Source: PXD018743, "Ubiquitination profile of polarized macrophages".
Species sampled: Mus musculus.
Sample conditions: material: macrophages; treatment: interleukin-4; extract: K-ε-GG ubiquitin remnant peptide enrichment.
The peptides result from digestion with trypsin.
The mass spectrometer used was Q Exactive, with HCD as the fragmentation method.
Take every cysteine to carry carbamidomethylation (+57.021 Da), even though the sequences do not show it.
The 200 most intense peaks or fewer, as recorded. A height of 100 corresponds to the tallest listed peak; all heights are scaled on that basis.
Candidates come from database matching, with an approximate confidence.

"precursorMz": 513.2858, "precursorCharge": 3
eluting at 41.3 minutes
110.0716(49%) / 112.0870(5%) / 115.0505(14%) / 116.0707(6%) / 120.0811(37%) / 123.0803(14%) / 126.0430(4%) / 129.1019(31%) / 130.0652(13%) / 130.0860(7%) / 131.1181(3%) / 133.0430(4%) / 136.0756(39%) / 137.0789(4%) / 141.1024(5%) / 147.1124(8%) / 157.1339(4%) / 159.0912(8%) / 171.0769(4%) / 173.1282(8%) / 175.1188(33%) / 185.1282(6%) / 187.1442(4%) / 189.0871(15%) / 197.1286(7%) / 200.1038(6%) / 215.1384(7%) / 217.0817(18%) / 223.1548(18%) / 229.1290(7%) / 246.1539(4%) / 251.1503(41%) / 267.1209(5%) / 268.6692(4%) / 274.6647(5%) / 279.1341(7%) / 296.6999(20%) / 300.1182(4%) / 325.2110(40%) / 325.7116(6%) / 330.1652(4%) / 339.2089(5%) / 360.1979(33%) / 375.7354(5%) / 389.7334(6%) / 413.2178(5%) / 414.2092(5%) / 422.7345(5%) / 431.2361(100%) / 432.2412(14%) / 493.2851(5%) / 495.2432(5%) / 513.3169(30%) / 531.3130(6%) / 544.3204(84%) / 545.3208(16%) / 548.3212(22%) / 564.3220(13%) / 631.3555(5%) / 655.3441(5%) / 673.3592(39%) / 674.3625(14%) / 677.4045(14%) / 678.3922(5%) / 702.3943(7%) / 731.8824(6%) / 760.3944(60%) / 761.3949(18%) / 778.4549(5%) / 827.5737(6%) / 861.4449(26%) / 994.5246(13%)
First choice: HLK[+114.0429]ALTSELANAR
Certainty: almost certain, 99%
Other possibilities: none found
Modifications: a diglycine remnant of ubiquitin on K3 | Elemental formula: C65H112N22O21 | Precursor mass error: -1.1 ppm | Intensity explained: 63% | Backbone bonds with an ion: 11 of 12 | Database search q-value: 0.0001 | Protein: Moesin (Msn, P26041) | Residues: 521-533 | Measured neutral mass: 1536.836 Da | Order taken from the database: H1-L2
Fragment ions:
* 110.0716 = immonium H
* 112.0870 = immonium R-NH3
* 157.1339 = internal-AL-CO
* 171.0769 = internal-TS-H2O
* 175.1188 = y1
* 185.1282 = internal-AL
* 187.1442 = internal-LT-CO
* 189.0871 = internal-TS
* 197.1286 = internal-LT-H2O
* 215.1384 = internal-LT
* 217.0817 = internal-SE
* 223.1548 = a2
* 229.1290 = y2-NH3
* 246.1539 = y2
* 251.1503 = b2
* 330.1652 = internal-SEL
* 339.2089 = b5++
* 360.1979 = y3
* 389.7334 = b6++
* 414.2092 = y4-NH3
* 431.2361 = y4
* 432.2412 = y4 M+1
* 493.2851 = b3
* 544.3204 = y5
* 545.3208 = y5 M+1
* 564.3220 = b4
* 655.3441 = y6-H2O
* 673.3592 = y6
* 674.3625 = y6 M+1
* 677.4045 = b5
* 760.3944 = y7
* 761.3949 = y7 M+1
* 778.4549 = b6
* 861.4449 = y8
* 994.5246 = b8